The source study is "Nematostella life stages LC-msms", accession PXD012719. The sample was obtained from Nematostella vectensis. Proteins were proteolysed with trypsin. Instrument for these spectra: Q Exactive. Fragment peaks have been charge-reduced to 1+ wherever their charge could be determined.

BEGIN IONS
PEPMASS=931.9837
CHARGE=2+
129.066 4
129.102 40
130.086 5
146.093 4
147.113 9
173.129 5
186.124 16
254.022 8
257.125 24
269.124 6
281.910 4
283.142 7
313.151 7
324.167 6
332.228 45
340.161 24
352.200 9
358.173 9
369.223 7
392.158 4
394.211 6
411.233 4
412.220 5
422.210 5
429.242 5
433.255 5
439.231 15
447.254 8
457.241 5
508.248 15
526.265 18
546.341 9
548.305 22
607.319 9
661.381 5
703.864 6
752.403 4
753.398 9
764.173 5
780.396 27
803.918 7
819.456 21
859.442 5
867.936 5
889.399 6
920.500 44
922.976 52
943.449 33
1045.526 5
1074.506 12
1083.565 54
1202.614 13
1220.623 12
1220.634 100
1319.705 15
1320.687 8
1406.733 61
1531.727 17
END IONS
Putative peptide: AGQTVSVHYTGTLTDGKK
Match confidence: confident
Mods: none
Chemical formula: C80H131N23O28
Theoretical neutral mass: 1861.9534 Da
Explained intensity: 71%
Neutral mass: 1861.953 Da
Order not fixed by the main ion series: A1-G2, G11-T12, G16-K17
Marked peaks:
129.07 → b2
129.10 → y1-H2O
130.09 → y1-NH3
147.11 → y1
186.12 → int GK
257.13 → b3
324.17 → int SVH
332.23 → y3
340.16 → b4-H2O
358.17 → b4
429.24 → y4-H2O
439.23 → b5-H2O
447.25 → y4
457.24 → b5
526.27 → b6-H2O
548.31 → y5
661.38 → y6
703.86 → y13^2
752.40 → a8
753.40 → y14^2
780.40 → b8
803.92 → y15^2
819.46 → y8
859.44 → y16-NH3^2
920.50 → y9
922.98 → parent-H2O^2
943.45 → b9
1083.57 → y10
1202.61 → y11-H2O
1220.62 → y11
1319.71 → y12
1406.73 → y13
1531.73 → b15